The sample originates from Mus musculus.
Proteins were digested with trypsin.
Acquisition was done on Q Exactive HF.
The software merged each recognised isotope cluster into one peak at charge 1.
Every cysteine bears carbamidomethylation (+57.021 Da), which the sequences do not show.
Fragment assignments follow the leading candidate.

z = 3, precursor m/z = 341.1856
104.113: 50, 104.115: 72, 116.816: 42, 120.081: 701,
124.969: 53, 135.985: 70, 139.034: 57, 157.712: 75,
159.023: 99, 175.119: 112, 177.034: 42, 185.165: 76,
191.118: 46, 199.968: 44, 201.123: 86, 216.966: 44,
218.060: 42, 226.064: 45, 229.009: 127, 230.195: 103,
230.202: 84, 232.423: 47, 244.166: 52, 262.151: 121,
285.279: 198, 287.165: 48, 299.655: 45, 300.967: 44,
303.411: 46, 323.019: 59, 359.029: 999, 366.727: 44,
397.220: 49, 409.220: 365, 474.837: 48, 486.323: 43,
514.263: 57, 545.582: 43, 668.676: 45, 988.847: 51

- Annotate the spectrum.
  {"F immonium": 120.081, "y1": 175.119, "a2": 201.123, "y2": 262.151, "y6^2+": 397.220, "y3": 409.220, "b4": 514.263}

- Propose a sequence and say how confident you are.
  1. DLREVFSR - firm

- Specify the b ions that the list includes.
  b4.

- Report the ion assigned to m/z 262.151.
  m/z 262.151, ion y2, the last 2 residues (SR), charge 1+.

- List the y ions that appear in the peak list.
  y1, y2, y3 and y6.